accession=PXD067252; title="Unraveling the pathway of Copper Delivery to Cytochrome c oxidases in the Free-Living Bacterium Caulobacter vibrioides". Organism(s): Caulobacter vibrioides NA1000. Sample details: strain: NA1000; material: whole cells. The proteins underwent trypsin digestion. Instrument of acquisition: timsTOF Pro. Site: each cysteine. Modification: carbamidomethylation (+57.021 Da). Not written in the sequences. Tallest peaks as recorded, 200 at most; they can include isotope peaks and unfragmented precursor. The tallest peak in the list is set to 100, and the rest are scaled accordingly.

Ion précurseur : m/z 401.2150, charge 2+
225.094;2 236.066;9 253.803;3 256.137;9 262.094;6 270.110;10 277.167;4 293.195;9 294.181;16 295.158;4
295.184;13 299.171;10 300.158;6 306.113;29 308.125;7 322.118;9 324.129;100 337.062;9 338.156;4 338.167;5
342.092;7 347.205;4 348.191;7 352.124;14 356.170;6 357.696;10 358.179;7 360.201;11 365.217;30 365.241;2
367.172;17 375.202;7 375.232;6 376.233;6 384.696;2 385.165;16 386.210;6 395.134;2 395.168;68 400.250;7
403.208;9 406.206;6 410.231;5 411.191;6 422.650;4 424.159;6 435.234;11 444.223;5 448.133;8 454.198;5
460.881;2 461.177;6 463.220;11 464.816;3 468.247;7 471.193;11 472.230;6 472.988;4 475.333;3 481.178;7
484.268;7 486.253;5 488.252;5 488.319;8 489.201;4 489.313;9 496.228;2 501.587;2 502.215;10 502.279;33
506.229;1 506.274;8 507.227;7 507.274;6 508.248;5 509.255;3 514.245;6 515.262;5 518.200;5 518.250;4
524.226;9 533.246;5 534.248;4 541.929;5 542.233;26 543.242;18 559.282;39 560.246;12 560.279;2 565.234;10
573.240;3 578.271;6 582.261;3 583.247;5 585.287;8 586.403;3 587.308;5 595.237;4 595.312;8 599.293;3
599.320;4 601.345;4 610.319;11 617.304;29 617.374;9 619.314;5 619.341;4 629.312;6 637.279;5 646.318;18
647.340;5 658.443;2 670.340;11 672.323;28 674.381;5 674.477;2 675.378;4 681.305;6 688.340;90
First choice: IADHAFK, 98%
Chemical formula: C37H56N10O10 | Calculated mass: 800.4181 Da | Matched intensity: 34% | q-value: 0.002 | Source protein: Aminopeptidase N (CCNA_03680, A0A0H3CCT8) | Organism: Caulobacter vibrioides | Peptide ends: one end was not made by the enzyme
Assigned peaks: y2 294.181 | y3 365.217 | y4 502.279 | y5 617.304 | y6 688.340 | b3 300.158 | b5 508.248 | y3-H2O 347.205 | y3-NH3 348.191 | y4-H2O 484.268 | y5-H2O 599.293 | int(ADH) 324.129 | int(HAF) 356.170 | int(ADHA) 395.168 | b5 13C 509.255